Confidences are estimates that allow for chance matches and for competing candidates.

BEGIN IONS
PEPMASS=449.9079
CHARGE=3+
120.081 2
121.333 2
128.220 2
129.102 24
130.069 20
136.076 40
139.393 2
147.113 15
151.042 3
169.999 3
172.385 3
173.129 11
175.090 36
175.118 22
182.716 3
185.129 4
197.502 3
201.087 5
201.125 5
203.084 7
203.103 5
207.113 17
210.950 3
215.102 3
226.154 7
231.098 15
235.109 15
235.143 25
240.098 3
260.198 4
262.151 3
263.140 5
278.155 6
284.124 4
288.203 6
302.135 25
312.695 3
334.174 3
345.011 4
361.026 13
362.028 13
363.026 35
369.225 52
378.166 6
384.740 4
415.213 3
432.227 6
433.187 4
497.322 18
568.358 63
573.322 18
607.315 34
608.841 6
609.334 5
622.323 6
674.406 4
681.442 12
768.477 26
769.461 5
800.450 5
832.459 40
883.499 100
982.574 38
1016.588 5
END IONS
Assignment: MAYVDSIAKPPR
Certainty: confident, 99%
Monoisotopic mass: 1346.7017 Da
Backbone bonds with an ion: 10 of 11
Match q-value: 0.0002
Peak annotations:
136.076  imm Y
173.129  internal SI-CO
175.090  a2
175.118  y1
185.129  internal IA
201.125  internal SI
203.084  b2
207.113  internal AY-CO
215.102  internal VD
226.154  internal KP
235.109  internal AY
235.143  internal YV-CO
263.140  internal YV
284.124  internal VDS-H2O
302.135  internal VDS
334.174  internal AYV
369.225  y3
378.166  internal YVD
384.740  y7 2+
497.322  y4
568.358  y5
573.322  y10 2+
608.841  y11 2+
681.442  y6
768.477  y7
883.499  y8
982.574  y9

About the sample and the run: Species in the dataset: Spodoptera frugiperda and Trichoplusia ni. Recorded for this sample: strain: High Five; material: cells; extract: tryptic peptides, high pH reversed-phase prefractionated; method: MaxQuant Andromeda peak list, HCD FTMS. Proteins were subjected to digestion with trypsin. Note that fragments of known charge are reported as if singly charged.